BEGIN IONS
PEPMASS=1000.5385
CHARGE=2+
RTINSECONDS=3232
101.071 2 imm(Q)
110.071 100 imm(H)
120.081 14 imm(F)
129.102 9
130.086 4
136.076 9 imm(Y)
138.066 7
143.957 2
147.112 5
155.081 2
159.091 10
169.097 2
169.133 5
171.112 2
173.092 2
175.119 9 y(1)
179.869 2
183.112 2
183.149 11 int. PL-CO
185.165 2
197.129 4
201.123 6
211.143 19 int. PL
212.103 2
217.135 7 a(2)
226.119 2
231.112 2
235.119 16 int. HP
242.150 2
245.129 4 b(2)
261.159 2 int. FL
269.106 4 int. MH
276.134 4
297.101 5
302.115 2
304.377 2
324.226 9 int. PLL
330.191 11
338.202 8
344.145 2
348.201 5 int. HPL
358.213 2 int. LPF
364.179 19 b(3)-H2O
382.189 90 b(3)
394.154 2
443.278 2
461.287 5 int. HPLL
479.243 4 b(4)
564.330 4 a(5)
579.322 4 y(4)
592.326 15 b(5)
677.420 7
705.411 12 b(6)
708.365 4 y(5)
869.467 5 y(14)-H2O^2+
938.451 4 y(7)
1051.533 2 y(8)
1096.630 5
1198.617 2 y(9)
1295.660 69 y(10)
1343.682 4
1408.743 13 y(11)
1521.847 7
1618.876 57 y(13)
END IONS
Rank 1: LMHPLLPFLTEELYQR
ID confidence: 0.99
Mods: none
Molecular formula: C94H146N22O24S
Error: +1.2 ppm
Matched intensity: 80%
Protein match: valine--tRNA ligase (PCOR1329_LOCUS55337, A0ABN9V7H4)
Order not fixed by the main ion series: L1-M2, T10-E11, L13-Q15

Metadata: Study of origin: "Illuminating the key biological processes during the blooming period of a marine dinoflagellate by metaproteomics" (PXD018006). Taxonomy: Prorocentrum donghaiense. Experimental condition: material: cells (field phytoplankton); setting: coastal sea, dinoflagellate bloom area; extract: tryptic peptides, high-pH reversed-phase fraction. Digestion protease: trypsin. MS instrument: Q Exactive HF | fragmentation: HCD.